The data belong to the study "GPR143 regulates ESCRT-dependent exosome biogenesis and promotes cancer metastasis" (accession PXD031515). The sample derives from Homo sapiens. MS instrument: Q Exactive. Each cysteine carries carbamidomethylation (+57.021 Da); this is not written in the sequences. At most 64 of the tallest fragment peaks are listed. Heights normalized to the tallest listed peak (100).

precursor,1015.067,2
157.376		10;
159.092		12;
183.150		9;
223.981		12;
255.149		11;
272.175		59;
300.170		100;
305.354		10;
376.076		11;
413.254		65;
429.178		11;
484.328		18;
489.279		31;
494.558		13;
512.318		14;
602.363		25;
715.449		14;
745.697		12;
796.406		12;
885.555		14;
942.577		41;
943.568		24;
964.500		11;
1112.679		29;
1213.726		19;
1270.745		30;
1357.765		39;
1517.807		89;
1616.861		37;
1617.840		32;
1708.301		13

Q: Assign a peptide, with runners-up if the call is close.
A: WLLVCSGTVAGAVILGGVTR [99%]

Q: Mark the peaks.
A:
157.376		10 n/a;
159.092		12 imm W;
183.150		9 n/a;
223.981		12 n/a;
255.149		11 n/a;
272.175		59 a2;
300.170		100 b2;
305.354		10 n/a;
376.076		11 n/a;
413.254		65 b3;
429.178		11 n/a;
484.328		18 a4;
489.279		31 y5;
494.558		13 n/a;
512.318		14 b4;
602.363		25 y6;
715.449		14 y7;
745.697		12 n/a;
796.406		12 n/a;
885.555		14 y9;
942.577		41 y10;
943.568		24 y10 iso1;
964.500		11 n/a;
1112.679		29 y12;
1213.726		19 y13;
1270.745		30 y14;
1357.765		39 y15;
1517.807		89 y16;
1616.861		37 y17;
1617.840		32 y17 iso1;
1708.301		13 n/a